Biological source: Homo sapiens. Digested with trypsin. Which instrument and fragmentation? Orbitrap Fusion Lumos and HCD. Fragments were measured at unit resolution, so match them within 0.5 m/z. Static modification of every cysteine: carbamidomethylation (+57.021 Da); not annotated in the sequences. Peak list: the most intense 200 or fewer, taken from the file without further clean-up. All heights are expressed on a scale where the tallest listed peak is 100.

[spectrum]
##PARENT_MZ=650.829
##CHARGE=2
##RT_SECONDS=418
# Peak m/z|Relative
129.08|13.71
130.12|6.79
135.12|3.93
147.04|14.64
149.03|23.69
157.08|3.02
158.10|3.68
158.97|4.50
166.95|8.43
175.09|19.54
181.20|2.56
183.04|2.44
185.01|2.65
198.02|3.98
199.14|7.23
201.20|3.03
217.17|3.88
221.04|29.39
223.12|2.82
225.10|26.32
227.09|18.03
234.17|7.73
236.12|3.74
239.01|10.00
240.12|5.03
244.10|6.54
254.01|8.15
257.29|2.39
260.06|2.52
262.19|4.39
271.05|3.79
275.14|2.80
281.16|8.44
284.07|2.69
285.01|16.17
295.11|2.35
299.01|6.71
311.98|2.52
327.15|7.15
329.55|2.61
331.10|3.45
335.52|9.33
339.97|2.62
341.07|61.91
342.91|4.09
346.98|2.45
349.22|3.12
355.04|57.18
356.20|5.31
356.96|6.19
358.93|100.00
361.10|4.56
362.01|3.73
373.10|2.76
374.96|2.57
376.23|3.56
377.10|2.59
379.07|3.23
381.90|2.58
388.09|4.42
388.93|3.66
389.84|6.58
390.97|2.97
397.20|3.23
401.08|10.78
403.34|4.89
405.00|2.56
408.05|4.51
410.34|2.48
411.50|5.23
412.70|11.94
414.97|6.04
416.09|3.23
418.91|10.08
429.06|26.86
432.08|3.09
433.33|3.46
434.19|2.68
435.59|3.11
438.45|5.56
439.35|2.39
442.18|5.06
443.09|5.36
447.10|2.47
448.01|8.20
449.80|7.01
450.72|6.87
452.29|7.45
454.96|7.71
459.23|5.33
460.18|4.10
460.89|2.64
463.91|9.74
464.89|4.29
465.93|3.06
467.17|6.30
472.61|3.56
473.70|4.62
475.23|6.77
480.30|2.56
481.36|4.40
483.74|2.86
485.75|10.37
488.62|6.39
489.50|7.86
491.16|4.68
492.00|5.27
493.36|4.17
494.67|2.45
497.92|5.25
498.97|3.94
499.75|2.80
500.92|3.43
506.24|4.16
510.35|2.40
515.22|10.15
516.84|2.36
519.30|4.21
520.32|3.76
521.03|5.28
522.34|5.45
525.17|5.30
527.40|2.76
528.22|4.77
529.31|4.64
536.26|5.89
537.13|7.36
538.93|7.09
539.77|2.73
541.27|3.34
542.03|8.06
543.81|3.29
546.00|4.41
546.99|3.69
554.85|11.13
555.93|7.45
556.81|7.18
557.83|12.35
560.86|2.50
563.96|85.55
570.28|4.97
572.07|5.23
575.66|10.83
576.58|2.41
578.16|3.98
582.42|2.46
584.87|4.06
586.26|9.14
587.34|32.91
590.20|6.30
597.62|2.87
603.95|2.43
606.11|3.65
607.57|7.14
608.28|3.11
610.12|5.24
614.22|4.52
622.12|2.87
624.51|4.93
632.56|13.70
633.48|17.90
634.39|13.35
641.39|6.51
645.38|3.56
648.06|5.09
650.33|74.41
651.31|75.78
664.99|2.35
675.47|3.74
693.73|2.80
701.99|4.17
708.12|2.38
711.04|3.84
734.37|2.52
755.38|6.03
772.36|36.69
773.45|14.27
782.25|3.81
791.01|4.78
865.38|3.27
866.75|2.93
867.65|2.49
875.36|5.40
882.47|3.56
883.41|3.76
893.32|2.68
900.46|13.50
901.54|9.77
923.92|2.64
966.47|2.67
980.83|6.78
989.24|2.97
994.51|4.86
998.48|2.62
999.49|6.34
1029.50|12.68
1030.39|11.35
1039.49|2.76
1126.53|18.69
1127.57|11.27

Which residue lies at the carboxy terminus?
Lysine, symbol K.

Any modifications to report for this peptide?
No reportable modification.

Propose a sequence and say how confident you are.
#1 SSPEQPRPSTSK (99%)

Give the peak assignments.
129.08 y1-H2O, 147.04 y1 or a2, 175.09 b2, 234.17 y2, 244.10 a3, 254.01 b3-H2O, 373.10 a4, 401.08 b4, 515.22 y9++, 519.30 y5, 563.96 y10++, 608.28 b6-H2O, 772.36 y7, 773.45 y7 13C, 882.47 y8-H2O, 900.46 y8, 901.54 y8 13C, 966.47 b9, 1029.50 y9, 1126.53 y10, 1127.57 y10 13C

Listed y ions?
y2, y5, y7, y8, y9 and y10.

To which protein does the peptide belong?
Protein PML (PML, P29590), residues 504 to 515.

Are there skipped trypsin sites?
Zero.

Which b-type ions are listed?
b2, b4 and b9.